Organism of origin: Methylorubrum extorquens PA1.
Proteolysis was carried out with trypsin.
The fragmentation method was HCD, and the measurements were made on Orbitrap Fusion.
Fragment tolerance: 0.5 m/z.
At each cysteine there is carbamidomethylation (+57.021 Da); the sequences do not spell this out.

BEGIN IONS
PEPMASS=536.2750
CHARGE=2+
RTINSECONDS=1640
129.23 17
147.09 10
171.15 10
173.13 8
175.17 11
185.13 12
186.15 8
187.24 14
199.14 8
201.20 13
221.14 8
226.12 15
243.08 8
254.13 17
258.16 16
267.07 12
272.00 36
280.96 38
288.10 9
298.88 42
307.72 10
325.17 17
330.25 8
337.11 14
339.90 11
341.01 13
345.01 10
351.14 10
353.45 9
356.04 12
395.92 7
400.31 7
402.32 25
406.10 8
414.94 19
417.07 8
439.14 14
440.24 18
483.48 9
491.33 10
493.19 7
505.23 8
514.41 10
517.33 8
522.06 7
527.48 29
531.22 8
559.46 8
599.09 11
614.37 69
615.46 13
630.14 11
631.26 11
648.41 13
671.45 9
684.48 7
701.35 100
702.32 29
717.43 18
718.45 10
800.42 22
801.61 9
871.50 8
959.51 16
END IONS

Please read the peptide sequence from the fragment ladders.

Taking the precursor at m/z 536.2750 with its charge of 2+, we get a neutral mass of 1070.535 Da.

Beginning at water plus a proton (19.018), read the y ions from the C-terminus:
y1 175.17: +156.15 = R
y2 288.10: +112.93 = L/I
y? 402.32: +114.22 = tentatively N, or G + G
y? 517.33: +115.01 = D
y? 614.37: +97.04 = P
y? 701.35: +86.98 = S
y? 800.42: +99.07 = V
y? 871.50: +71.08 = A
From the final y ion to the whole peptide (MH+): 200.04 = a mass that would fit A + E, or L/I + S, or T + V

The b series goes from the N-terminus, and its starting value is a proton (1.007):
b2 201.20: +200.19 = a mass that would fit A + E, or L/I + S, or T + V
b3 272.00: +70.80 = A

What the steps support is (200.19 Da)AVSPD(114.22 Da)LR; they leave the rest open. Each L may be isoleucine.

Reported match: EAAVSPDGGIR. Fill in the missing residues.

200.19: EA, 200.080 by calculation
114.22: GG, 114.043 by calculation
The peptide's calculated mass is 1070.536 Da.

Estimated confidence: 0.99
Explained peaks:
* 173.13 = a2
* 175.17 = y1
* 201.20 = b2
* 254.13 = b3-H2O
* 272.00 = b3
* 288.10 = y2
* 298.88 = y6-H2O^2
* 307.72 = y6^2
* 402.32 = y4
* 440.24 = b5-H2O
* 517.33 = y5
* 527.48 = prec-H2O^2
* 614.37 = y6
* 615.46 = y6 iso1
* 684.48 = y7-NH3
* 701.35 = y7
* 702.32 = y7 iso1
* 800.42 = y8
* 801.61 = y8 iso1
* 871.50 = y9